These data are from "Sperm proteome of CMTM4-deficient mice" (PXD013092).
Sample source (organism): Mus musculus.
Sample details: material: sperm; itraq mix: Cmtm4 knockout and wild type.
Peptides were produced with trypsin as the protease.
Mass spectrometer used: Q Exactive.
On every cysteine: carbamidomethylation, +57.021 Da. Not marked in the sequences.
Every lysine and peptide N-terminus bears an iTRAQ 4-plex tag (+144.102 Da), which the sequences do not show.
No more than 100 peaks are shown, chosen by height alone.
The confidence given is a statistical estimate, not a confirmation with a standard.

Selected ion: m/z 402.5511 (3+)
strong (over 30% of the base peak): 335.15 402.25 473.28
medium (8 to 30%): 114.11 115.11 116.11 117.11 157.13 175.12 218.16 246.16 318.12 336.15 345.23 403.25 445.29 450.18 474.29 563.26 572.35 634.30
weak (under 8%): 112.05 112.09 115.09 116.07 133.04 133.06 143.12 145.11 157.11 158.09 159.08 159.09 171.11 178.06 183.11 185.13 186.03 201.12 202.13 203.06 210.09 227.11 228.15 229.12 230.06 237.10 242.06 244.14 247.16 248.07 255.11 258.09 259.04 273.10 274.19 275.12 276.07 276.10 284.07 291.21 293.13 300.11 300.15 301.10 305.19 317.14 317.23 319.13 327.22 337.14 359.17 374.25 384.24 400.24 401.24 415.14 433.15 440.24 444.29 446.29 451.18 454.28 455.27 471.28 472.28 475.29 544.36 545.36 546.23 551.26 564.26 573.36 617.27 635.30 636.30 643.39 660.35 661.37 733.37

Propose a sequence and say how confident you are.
{"TVGAVALDCR": "99%"}

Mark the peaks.
175.12 y1 | 335.15 y2 | 450.18 y3 | 563.26 y4 | 634.30 y5 | 733.37 y6 | 246.16 b1 | 345.23 b2 | 473.28 b4 | 572.35 b5 | 643.39 b6 | 157.11 y1-H2O | 158.09 y1-NH3 | 317.14 y2-H2O | 318.12 y2-NH3 | 433.15 y3-NH3 | 546.23 y4-NH3 | 617.27 y5-NH3 | 327.22 b2-H2O | 384.24 b3-H2O | 455.27 b4-H2O | 218.16 a1 | 317.23 a2 | 374.25 a3 | 445.29 a4 | 544.36 a5 | 143.12 int(AV-CO) | 157.13 int(AL-CO) | 171.11 int(AV) | 185.13 int(AL) | 201.12 int(LD-CO) | 229.12 int(LD) | 248.07 int(DC-CO) | 276.07 int(DC) | 300.15 int(ALD) | 112.09 imm R-NH3 | 133.04 imm C(cam) | 145.11 whole tag | 114.11 reporter ion | 115.11 reporter ion | 116.11 reporter ion | 117.11 reporter ion | 247.16 b1 iso1 | 319.13 y2-NH3 iso1 | 336.15 y2 iso1 | 446.29 a4 iso1 | 451.18 y3 iso1 | 474.29 b4 iso1 | 475.29 b4 iso2 | 545.36 a5 iso1 | 564.26 y4 iso1 | 573.36 b5 iso1 | 635.30 y5 iso1 | 636.30 y5 iso2

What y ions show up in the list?
y1, y2, y3, y4, y5 and y6.